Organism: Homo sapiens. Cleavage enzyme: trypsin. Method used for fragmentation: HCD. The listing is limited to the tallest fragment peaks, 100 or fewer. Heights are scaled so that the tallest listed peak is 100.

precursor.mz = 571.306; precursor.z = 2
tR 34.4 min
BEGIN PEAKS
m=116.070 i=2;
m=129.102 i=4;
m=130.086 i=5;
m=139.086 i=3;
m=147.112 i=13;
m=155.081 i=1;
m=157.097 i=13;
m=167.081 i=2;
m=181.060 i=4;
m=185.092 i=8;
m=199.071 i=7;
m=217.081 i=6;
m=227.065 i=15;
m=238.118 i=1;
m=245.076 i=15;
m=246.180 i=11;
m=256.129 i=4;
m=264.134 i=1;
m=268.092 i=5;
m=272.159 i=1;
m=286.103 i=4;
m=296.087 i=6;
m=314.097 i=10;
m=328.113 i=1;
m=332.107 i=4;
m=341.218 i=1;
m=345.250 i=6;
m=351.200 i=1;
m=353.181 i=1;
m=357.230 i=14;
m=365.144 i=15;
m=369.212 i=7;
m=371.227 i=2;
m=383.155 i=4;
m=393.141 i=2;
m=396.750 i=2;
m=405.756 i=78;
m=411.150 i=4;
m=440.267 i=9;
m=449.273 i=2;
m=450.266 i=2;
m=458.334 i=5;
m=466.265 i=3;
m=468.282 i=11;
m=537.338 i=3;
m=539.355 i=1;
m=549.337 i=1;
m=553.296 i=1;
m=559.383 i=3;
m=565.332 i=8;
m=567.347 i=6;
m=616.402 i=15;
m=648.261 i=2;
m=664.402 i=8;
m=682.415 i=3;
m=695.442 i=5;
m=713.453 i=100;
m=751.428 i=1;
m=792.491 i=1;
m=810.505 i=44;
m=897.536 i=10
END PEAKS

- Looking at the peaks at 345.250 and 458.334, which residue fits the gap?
  Spacing 113.084 -> leucine or isoleucine (L/I), residue mass 113.084.

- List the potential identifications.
  EDSPPGTLVVK
Confidence in the match: 0.99

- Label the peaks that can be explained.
  129.10 → y1-H2O
130.09 → y1-NH3
147.11 → y1
155.08 → internal PG
157.10 → internal SP-CO
167.08 → internal SP-H2O
185.09 → internal SP
217.08 → a2
227.07 → b2-H2O
238.12 → internal PGT-H2O
245.08 → b2
246.18 → y2
256.13 → internal PGT
272.16 → internal GTL
314.10 → b3-H2O
332.11 → b3
345.25 → y3
353.18 → internal PPGT
357.23 → y7²⁺
369.21 → internal PGTL
371.23 → internal GTLV
396.75 → y8-H2O²⁺
405.76 → y8²⁺
411.15 → b4-H2O
440.27 → y9-H2O²⁺
449.27 → y9²⁺
458.33 → y4
466.27 → internal PPGTL
468.28 → internal PGTLV
559.38 → y5
565.33 → internal PPGTLV
567.35 → internal PGTLVV
616.40 → y6
695.44 → y7-H2O
713.45 → y7
792.49 → y8-H2O
810.51 → y8
897.54 → y9

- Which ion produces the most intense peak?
  The peak at m/z 713.453 is assigned to y7, which represents the last 7 residues (PGTLVVK), charge 1+.

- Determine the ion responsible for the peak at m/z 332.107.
  The identity of the m/z 332.107 peak is b3: the first 3 residues (EDS), charge 1+.

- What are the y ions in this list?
  y1, y2, y3, y4, y5, y6, y7, y8 and y9.